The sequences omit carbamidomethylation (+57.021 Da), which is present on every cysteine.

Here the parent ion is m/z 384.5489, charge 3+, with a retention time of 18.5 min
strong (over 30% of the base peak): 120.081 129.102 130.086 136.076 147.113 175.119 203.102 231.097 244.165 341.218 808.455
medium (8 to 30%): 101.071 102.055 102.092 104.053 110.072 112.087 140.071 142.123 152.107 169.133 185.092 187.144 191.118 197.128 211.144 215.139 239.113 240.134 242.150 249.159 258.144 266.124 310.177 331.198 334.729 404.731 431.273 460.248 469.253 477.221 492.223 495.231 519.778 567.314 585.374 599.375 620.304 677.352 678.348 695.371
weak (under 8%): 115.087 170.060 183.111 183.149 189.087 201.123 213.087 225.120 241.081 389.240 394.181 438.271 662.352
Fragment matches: y1 147.113; y2 310.177; y3 438.271; y4 567.314; y5 695.371; y6 808.455; y6^2+ 404.731; y7^2+ 469.253; y8^2+ 519.778; b2 215.139; y1-H2O 129.102; y1-NH3 130.086; y5-NH3 678.348; y7-H2O^2+ 460.248; b2-H2O 197.128; a2 187.144; Imm-Q 101.071; Imm-E 102.055; Imm-Y 136.076
Best candidate: LTELQEKYK (very strong, 99%)
Elemental formula: C52H86N12O17
Mass error: +1.3 ppm
Explained intensity: 40%
From protein: Coiled-coil domain-containing protein 136 (CCDC136, Q96JN2)
Observed mass: 1150.625 Da
Stretches of unproven order: none

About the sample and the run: In terms of species, the sample is from Homo sapiens. Recorded for this sample: material: ejaculated spermatozoa. Proteins were digested with trypsin. Fragmentation = HCD.